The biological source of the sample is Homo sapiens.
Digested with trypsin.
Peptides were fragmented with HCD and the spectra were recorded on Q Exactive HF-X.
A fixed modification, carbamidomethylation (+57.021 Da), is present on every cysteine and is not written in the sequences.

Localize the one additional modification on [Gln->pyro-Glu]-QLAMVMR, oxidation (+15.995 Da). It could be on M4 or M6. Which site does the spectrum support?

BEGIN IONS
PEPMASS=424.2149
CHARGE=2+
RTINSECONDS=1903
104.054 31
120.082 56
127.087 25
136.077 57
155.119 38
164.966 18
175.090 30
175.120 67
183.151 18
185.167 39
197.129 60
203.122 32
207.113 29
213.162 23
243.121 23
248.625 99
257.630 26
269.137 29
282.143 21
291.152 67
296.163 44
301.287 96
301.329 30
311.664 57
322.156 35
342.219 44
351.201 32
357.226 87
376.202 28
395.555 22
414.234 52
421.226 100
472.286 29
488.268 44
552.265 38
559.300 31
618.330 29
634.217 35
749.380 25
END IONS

[Gln->pyro-Glu]-QLAMVM[Oxidation]R, with M6 as the site. The site that agrees with y2 at 322.156 and y3 at 421.226 is M6 and not M4.

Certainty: very high, 99%
Peak identities: immonium M 104.05, y1 175.12, a2 197.13, b2-H2O 207.11, b3 296.16, y2 322.16, y3-CH4SO 357.23, y3 421.23, y4-CH4SO 488.27, y4 552.27